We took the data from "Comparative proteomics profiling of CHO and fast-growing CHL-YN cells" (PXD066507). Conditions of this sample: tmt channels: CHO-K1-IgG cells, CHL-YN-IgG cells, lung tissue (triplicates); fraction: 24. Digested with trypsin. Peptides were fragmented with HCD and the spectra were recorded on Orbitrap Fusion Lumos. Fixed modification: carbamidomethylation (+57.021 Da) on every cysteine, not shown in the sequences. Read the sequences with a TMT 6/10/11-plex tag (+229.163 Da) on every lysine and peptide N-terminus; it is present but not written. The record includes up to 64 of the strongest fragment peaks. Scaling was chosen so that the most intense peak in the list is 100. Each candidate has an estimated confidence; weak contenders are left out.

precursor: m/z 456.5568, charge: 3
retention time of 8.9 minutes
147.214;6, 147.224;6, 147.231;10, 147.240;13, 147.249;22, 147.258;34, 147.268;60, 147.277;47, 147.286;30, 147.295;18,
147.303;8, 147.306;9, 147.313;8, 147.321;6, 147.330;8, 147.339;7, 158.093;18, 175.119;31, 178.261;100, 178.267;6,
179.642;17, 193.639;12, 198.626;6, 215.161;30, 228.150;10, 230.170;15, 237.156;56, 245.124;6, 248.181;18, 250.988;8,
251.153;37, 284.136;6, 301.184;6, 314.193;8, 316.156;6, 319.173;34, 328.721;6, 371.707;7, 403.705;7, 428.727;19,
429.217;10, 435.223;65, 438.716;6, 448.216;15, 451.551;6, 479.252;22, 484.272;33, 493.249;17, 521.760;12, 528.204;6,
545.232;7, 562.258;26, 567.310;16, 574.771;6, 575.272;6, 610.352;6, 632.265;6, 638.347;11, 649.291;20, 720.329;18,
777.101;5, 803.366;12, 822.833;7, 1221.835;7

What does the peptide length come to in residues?
It has 10 residues.

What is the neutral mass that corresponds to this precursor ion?
1366.649 Da, found by subtracting 1.00728 from the m/z and multiplying the difference by 3.

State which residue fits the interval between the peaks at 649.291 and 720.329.
The difference is 71.038, which corresponds to alanine (A), residue mass 71.037.

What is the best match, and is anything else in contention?
#1 RDM[+15.9949]ASNEGSR (0.99)

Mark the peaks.
158.093: y1-NH3
175.119: y1
193.639: b1++
230.170: cleaved tag
245.124: y2-NH3
251.153: b2++
316.156: b3-NH3++
319.173: y3
403.705: b5++
435.223: p-CH4SO+++
448.216: y4
484.272: b2-NH3
545.232: y5-NH3
562.258: y5
632.265: y6-NH3
649.291: y6
720.329: y7
803.366: y8-CH4SO

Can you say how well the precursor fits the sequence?
Using the theoretical m/z of 456.5560, one obtains an error of +1.7 ppm.

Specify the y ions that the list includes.
y1, y3, y4, y5, y6 and y7.

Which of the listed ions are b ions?
b1, b2 and b5.